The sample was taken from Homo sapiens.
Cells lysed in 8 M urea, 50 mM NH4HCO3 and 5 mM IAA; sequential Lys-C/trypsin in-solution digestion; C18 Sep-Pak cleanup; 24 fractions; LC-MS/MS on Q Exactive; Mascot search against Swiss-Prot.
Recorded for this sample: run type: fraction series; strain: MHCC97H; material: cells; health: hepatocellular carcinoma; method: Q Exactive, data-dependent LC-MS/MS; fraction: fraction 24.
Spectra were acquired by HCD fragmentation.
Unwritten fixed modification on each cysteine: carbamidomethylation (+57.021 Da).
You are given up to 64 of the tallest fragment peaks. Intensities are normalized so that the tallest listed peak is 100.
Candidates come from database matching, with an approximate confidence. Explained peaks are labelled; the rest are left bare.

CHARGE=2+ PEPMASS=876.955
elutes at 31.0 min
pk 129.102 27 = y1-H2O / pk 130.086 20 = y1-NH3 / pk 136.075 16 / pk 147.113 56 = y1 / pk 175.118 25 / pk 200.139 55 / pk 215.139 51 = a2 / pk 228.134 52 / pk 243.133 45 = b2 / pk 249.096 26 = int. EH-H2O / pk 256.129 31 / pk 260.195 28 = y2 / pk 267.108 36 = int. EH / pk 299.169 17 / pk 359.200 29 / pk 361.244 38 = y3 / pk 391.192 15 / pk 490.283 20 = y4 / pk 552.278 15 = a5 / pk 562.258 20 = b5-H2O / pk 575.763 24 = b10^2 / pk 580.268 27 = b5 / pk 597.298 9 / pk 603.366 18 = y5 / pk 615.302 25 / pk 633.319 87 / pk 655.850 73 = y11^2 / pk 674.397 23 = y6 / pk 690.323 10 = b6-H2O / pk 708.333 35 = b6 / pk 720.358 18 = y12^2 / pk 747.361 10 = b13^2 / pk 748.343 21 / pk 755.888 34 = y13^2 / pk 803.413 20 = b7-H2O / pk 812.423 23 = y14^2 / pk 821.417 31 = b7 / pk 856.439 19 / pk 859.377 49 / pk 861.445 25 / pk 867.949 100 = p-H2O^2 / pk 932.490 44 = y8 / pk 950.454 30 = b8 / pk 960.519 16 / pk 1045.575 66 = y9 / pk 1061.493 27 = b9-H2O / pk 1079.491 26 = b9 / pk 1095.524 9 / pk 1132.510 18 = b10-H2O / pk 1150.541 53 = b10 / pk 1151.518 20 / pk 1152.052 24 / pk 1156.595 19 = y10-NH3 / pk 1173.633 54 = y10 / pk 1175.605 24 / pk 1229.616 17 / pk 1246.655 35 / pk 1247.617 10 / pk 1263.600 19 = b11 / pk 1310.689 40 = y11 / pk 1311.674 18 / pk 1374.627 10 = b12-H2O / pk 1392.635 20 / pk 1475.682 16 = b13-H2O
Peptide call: EIAEHQLEEALETLK
Confidence in the match: 0.99
Modifications: none
Chemical formula: C76H125N19O28
Calculated monoisotopic mass: 1751.8941 Da
Species: Homo sapiens
Order not shown by the fragments: none